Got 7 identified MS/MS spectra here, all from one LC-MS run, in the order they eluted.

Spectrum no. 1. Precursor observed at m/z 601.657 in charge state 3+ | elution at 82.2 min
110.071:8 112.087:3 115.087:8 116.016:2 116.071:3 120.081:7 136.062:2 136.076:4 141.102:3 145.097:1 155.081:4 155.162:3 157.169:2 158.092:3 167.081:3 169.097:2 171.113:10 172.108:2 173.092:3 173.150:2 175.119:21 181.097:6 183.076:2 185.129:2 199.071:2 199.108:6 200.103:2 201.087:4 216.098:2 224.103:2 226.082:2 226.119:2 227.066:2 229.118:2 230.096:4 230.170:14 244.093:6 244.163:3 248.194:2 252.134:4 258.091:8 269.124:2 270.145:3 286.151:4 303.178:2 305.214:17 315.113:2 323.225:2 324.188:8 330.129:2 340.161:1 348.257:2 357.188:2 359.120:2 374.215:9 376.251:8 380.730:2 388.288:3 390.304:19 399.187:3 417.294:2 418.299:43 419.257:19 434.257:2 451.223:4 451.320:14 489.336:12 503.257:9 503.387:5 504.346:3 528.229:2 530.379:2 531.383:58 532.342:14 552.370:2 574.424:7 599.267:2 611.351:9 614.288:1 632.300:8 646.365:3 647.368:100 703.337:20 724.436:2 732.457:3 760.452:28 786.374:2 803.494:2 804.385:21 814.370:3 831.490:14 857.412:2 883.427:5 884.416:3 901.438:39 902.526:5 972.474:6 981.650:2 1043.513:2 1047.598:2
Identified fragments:
175.12	y1 +R
303.18	y2 +Q
374.22	y3 +A
503.26	y4 +E
252.13	y4^2+
632.30	y5 +E
703.34	y6 +A
804.39	y7 +T
901.44	y8 +P
451.22	y8^2+
972.47	y9 +A
1043.51	y10 +A
419.26	b1 +[TMTpro]-N
532.34	b2 +L
647.37	b3 +D
760.45	b4 +L
831.49	b5 +A
902.53	b6 +A
158.09	y1-NH3
286.15	y2-NH3
357.19	y3-NH3
614.29	y5-H2O
786.37	y7-H2O
883.43	y8-H2O
884.42	y8-NH3
504.35	a2
732.46	a4
803.49	a5
141.10	int AP-CO
145.10	int TA-CO
155.08	int TA-H2O
169.10	int AP
171.11	int PT-CO
172.11	int AQ-CO
173.09	int TA
181.10	int PT-H2O
183.08	int AE-H2O
185.13	int LA
199.11	int PT
200.10	int AQ
201.09	int AE
229.12	int LD
270.15	int APT
330.13	int AEE
399.19	int PTAE
528.23	int PTAEE
599.27	int PTAEEA
112.09	imm(R-NH3)
305.21	whole tag
Proposed sequence: [TMTpro]-NLDLAAPTAEEAQR (0.99)

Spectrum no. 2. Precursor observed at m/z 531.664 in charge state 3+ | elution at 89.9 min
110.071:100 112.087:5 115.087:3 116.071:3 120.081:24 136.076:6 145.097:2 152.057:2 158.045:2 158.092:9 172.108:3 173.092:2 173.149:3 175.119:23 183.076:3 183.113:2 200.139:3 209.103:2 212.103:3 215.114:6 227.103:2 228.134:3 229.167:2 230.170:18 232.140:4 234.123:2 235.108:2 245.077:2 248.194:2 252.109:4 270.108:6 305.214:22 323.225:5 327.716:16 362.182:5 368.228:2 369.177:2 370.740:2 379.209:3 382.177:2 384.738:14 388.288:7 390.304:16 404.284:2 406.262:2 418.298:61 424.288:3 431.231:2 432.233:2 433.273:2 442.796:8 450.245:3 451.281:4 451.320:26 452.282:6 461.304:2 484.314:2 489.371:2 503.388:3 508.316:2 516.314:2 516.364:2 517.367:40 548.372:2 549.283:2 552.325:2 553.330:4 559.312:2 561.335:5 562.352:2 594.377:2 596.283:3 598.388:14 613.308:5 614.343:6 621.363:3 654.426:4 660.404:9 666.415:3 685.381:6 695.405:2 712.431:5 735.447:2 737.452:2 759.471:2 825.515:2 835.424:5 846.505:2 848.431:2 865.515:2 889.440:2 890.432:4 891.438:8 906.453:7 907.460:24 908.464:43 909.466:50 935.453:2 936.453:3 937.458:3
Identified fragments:
451.32	y1 +K[TMTpro]
598.39	y2 +F
712.43	y3 +N
825.52	y4 +L
418.30	b1 +[TMTpro]-L
517.37	b2 +V
654.43	b3 +H
327.72	b3^2+
384.74	b4^2+ +N
695.41	y3-NH3
390.30	a1
489.37	a2
200.14	int NL-CO
228.13	int NL
252.11	int HN
110.07	imm(H)
120.08	imm(F)
305.21	whole tag
Proposed sequence: [TMTpro]-LVHNLNFK[TMTpro] (0.99)

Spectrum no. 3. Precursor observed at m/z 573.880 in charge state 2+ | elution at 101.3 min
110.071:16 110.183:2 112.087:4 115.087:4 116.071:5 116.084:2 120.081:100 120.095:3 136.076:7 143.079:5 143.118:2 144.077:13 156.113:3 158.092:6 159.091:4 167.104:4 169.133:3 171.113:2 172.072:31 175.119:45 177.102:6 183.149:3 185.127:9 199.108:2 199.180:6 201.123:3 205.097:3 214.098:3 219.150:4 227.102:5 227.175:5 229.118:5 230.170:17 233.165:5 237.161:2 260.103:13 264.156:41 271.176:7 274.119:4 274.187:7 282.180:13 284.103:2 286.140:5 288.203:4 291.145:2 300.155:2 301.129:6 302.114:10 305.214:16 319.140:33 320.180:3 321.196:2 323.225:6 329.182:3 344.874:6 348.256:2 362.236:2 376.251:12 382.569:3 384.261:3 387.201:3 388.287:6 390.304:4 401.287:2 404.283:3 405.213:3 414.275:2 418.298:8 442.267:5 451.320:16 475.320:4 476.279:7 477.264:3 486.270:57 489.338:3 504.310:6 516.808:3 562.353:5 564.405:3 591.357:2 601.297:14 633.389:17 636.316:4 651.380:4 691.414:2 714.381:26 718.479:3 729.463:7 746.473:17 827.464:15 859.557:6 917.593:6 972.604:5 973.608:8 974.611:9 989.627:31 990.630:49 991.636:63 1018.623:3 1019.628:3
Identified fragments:
175.12	y1 +R
288.20	y2 +I
401.29	y3 +L
729.46	y7
418.30	b1 +[TMTpro]-L
475.32	b2 +G
562.35	b3 +S
633.39	b4 +A
746.47	b5 +L
859.56	b6 +L
158.09	y1-NH3
271.18	y2-NH3
384.26	y3-NH3
390.30	a1
718.48	a5
112.09	imm(R-NH3)
305.21	whole tag
Proposed sequence: [TMTpro]-LGSALLIR (0.90)

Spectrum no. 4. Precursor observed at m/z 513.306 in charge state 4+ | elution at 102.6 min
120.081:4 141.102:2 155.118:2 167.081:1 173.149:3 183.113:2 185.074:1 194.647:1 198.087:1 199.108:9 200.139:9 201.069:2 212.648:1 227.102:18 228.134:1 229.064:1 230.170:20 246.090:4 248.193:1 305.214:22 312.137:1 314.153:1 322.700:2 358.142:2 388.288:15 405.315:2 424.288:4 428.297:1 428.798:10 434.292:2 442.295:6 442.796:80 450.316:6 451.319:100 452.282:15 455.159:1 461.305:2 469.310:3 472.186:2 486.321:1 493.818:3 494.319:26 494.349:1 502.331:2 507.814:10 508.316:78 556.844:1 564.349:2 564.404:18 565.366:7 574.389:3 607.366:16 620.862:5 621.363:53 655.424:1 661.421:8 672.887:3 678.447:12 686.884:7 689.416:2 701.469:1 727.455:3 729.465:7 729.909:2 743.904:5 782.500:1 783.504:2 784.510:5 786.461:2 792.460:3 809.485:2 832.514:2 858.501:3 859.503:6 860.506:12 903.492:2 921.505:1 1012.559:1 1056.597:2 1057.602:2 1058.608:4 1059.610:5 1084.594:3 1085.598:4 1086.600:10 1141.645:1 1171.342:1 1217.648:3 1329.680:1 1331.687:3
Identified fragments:
451.32	y1 +K[TMTpro]
564.40	y2 +I
678.45	y3 +N
809.49	y4 +M
452.28	b1 +[TMTpro]-F
442.80	b2^2+ +K[TMTpro]
508.32	b3^2+ +M
556.84	b4^2+ +P
621.36	b5^2+ +E
686.88	b6^2+ +M
743.90	b7^2+ +N
434.29	y1-NH3
661.42	y3-NH3
792.46	y4-NH3
921.51	y5-NH3
424.29	a1
199.11	int PE-CO
200.14	int NI-CO
227.10	int PE
228.13	int NI
246.09	int MN
358.14	int MPE
472.19	int PEMN
564.35	int K[TMTpro]M
120.08	imm(F)
305.21	whole tag
Proposed sequence: [TMTpro]-FK[TMTpro]MPEMNIK[TMTpro] (0.99)

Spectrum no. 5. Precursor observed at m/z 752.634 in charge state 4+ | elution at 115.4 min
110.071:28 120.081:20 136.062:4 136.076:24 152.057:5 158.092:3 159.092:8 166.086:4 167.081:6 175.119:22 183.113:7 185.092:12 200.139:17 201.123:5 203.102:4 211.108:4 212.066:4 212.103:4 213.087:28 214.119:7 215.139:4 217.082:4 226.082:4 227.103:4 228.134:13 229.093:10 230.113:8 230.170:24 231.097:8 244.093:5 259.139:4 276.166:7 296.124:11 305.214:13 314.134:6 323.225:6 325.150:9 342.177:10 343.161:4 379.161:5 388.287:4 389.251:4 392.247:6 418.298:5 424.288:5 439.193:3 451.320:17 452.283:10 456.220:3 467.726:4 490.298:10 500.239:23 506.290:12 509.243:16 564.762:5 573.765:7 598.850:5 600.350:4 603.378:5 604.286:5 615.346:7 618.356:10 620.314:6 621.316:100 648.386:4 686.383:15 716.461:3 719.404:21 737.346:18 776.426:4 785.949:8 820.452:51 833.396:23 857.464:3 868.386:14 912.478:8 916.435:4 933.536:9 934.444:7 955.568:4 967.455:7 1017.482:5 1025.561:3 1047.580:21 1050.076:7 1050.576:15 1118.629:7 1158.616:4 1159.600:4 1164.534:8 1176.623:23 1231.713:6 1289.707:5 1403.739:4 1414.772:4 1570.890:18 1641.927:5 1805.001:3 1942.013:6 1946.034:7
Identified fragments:
175.12	y1 +R
276.17	y2 +T
389.25	y3 +L
490.30	y4 +T
618.36	y5 +Q
719.40	y6 +T
820.45	y7 +T
933.54	y8 +I
1047.58	y9 +N
1176.62	y10 +E
1289.71	y11 +I
1403.74	y12 +N
392.25	b1 +[TMTpro]-S
506.29	b2 +N
621.32	b3 +D
833.40	b5 +PD
934.44	b6 +T
1164.53	b8 +TE
158.09	y1-NH3
259.14	y2-NH3
600.35	y5-H2O
1158.62	y10-H2O
1159.60	y10-NH3
604.29	b3-NH3
916.44	b6-H2O
1017.48	b7-H2O
296.12	int PDT-H2O
314.13	int PDT
325.15	int EVN-H2O
342.18	int NLN
343.16	int EVN
456.22	int NLNN
305.21	whole tag
Proposed sequence: [TMTpro]-SNDPDTTEVNLNNIENITTQTLTR (0.99)

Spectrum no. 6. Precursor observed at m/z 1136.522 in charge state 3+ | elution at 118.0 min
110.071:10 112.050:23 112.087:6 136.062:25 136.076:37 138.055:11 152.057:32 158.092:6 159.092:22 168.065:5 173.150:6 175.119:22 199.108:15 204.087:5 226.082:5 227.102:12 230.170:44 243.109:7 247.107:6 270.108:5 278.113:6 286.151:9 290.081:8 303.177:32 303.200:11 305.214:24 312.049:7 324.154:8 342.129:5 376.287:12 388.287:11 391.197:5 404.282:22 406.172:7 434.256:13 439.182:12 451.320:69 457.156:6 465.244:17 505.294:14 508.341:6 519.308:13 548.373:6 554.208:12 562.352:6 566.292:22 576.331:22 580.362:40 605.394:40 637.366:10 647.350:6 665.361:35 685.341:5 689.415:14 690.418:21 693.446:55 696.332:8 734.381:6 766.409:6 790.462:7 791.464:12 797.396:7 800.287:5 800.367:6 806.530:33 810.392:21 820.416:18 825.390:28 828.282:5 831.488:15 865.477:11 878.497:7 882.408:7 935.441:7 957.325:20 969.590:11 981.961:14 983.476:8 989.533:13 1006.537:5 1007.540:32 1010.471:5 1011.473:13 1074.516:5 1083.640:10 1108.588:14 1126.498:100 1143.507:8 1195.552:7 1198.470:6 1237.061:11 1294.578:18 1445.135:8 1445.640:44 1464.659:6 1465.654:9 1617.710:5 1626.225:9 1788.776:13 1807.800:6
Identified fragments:
175.12	y1 +R
303.18	y2 +Q
696.33	y5 +TYE
882.41	y6 +W
1010.47	y7 +Q
1195.55	y9 +GQ
1445.64	y11 +SY
1788.78	y14 +VED
1237.06	y19^2+
1294.58	y20^2+ +D
1445.14	y22^2+ +WD
404.28	b1 +[TMTpro]-V
519.31	b2 +D
820.42	b4 +WD
935.44	b5 +D
810.39	b10^2+
981.96	b13^2+ +VED
158.09	y1-NH3
286.15	y2-NH3
1074.52	b6-NH3
376.29	a1
112.09	imm(R-NH3)
136.08	imm(Y)
159.09	imm(W)
305.21	whole tag
Proposed sequence: [TMTpro]-VDWDDRWINDVEDSYGQQWTYEQR (0.99)

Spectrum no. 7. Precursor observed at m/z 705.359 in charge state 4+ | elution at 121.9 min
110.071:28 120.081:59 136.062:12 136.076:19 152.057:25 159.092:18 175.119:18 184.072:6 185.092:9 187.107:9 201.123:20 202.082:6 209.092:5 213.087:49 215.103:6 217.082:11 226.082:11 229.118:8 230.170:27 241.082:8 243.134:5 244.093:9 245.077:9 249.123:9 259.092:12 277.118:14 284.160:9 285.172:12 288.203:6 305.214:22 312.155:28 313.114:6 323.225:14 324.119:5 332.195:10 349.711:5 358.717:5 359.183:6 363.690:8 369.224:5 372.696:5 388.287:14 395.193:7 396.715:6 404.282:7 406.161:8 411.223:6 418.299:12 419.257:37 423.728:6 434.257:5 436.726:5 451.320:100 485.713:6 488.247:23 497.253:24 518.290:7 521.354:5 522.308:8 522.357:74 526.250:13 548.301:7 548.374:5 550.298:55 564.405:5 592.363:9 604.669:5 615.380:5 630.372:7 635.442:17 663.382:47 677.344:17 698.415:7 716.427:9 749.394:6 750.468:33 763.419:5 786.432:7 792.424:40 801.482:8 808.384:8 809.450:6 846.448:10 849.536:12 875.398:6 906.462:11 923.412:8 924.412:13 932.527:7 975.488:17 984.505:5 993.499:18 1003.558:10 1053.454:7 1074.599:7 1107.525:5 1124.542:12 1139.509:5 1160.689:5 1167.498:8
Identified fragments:
451.32	y1 +K[TMTpro]
522.36	y2 +A
635.44	y3 +L
750.47	y4 +D
849.54	y5 +V
1160.69	y8 +PDV
419.26	b1 +[TMTpro]-N
550.30	b2 +M
663.38	b3 +I
792.42	b4 +E
906.46	b5 +N
993.50	b6 +S
1124.54	b7 +M
975.49	b6-H2O
522.31	a2
312.16	int PDV
406.16	int FEE
411.22	int PDVV
526.25	int PDVVD
120.08	imm(F)
305.21	whole tag
Proposed sequence: [TMTpro]-NMIENSMFEEEPDVVDLAK[TMTpro] (0.99)

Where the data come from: The sample was sourced from Homo sapiens. The digesting enzyme was trypsin. Fragmentation was carried out by HCD, with Orbitrap Exploris 480 as the instrument.